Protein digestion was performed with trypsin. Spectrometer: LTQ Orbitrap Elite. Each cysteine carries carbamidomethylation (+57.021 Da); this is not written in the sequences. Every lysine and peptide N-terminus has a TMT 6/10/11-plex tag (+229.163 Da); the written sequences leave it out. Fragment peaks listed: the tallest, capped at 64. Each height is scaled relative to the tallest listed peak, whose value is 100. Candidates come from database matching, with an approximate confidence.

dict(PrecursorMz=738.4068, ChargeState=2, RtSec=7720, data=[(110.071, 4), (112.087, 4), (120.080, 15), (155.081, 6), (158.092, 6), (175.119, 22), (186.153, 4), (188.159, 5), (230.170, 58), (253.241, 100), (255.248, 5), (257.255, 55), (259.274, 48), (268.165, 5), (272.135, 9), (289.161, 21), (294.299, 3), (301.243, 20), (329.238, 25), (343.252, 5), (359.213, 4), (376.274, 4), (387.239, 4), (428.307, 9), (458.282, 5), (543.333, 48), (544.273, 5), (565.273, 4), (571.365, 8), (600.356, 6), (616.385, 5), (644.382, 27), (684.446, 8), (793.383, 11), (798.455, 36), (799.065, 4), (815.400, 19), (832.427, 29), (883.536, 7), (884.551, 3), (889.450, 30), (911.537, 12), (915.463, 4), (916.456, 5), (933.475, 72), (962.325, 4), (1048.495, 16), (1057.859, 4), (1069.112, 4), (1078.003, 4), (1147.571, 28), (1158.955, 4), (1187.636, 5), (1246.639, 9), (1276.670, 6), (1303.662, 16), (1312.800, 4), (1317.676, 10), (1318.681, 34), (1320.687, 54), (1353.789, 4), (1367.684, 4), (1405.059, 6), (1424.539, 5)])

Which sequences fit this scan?
VVDTPGLFENR (confidence 99%)

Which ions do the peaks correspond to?
933.475 [y_8]; 230.170 [cleaved tag]; 543.333 [b_3]; 798.455 [b_6]; 832.427 [y_7]; 1147.571 [y_10]; 644.382 [b_4]; 329.238 [b_1]; 175.119 [y_1]; 289.161 [y_2]; 301.243 [a_1]; 815.400 [y_7-NH3]; 1048.495 [y_9]; 120.080 [immonium F]; 911.537 [b_7]; 272.135 [y_2-NH3]; 428.307 [b_2]; 883.536 [a_7]; 155.081 [int(PG)]; 158.092 [y_1-NH3]; 268.165 [int(PGL)]; 616.385 [a_4]; 916.456 [y_8-NH3]; 544.273 [int(PGLFE)]; 565.273 [y_4]; 112.087 [immonium R-NH3]; 915.463 [y_8-H2O]